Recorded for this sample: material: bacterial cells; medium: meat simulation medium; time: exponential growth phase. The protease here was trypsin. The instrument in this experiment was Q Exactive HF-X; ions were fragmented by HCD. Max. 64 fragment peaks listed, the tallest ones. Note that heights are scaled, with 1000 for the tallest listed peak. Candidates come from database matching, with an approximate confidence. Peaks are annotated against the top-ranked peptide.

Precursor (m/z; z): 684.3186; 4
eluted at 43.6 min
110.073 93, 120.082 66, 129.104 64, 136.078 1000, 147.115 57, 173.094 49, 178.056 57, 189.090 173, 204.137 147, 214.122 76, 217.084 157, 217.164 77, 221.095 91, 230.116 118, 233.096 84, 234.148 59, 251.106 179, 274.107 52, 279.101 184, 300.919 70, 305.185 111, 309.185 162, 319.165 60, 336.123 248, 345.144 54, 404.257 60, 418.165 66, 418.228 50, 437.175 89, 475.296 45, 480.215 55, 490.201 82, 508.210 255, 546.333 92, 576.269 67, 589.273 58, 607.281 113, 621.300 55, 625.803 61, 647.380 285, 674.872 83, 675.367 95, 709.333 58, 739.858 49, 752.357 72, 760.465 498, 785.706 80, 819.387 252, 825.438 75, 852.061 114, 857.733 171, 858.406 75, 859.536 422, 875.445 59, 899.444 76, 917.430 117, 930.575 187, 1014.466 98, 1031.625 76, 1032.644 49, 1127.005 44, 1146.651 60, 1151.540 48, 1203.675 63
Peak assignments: 110.073 = imm. H, 120.082 = imm. F, 129.104 = y1-H2O, 136.078 = imm. Y, 147.115 = y1, 204.137 = y2, 251.106 = a2, 279.101 = b2, 319.165 = y3, 336.123 = DGY internal, 576.269 = y10++, 589.273 = y16+++, 625.803 = y11++, 709.333 = y19+++, 739.858 = y13++, 785.706 = y21+++, 819.387 = y22+++, 857.733 = y23+++, 899.444 = y8, 1014.466 = y9
Sequence: YDTTQGRFDGDVEVHDGYFNVN(+0.98)GK, probability 0.98
Chemical formula: C119H168N32O43; Monoisotopic mass: 2733.1943 Da; Error: +18.6 ppm; Matched intensity: 39%; Protein match: Glyceraldehyde-3-phosphate dehydrogenase (gap, A0A2R7ZY66); Location: 47-70; Species: Carnobacterium divergens; Observed mass: 2733.245 Da; Residues whose order the peaks leave open: T4-Q5, G6-F8, D9-D11, V12-E13, G17-V21